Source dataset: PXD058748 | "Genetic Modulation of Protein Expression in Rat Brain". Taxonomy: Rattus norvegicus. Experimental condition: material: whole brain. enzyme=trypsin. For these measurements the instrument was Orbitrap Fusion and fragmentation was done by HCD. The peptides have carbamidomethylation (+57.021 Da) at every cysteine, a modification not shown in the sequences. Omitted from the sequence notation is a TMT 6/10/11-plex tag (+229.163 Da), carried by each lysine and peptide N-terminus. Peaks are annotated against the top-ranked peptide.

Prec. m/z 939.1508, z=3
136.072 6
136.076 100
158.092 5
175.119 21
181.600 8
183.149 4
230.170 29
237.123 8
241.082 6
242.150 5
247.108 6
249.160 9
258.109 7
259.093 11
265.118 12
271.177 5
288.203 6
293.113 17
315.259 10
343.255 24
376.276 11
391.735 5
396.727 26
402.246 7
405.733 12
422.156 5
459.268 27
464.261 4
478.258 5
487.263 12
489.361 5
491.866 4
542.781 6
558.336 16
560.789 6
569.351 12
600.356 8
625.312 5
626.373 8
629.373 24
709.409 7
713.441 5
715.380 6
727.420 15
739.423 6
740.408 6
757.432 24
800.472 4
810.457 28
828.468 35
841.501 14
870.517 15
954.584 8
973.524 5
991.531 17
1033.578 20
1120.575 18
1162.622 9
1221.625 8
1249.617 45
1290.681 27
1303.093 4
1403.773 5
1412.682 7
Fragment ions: {"136.076": "immonium Y", "1249.617": "b9", "828.468": "b6", "230.170": "whole tag", "810.457": "b6-H2O", "459.268": "y4", "1290.681": "y12", "343.255": "b1", "629.373": "y6", "757.432": "y7", "175.119": "y1", "1033.578": "y9", "1120.575": "b8", "293.113": "internal YE", "991.531": "b7", "558.336": "y5", "727.420": "b5", "870.517": "y8", "265.118": "internal TY", "569.351": "b3", "259.093": "internal EE", "315.259": "a1", "1162.622": "y10", "237.123": "internal TY-CO", "1221.625": "a9", "626.373": "b4", "1412.682": "b10", "258.109": "internal GAE", "709.409": "b5-H2O", "402.246": "y3", "247.108": "internal TY-H2O", "241.082": "internal EE-H2O", "288.203": "y2", "740.408": "y7-NH3", "271.177": "y2-NH3", "422.156": "internal YEE", "973.524": "b7-H2O", "242.150": "internal LQ", "1403.773": "y13", "158.092": "y1-NH3", "800.472": "a6"}
Likeliest peptide: LPEGTTYEEYLGAEYLQAVGNIR
How sure: 99%
Share of listed intensity explained: 79%
Backbone bonds with an ion: 20 of 22
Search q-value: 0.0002
Measured neutral mass: 2814.431 Da
Stretches of unproven order: P2-E3, G12-A13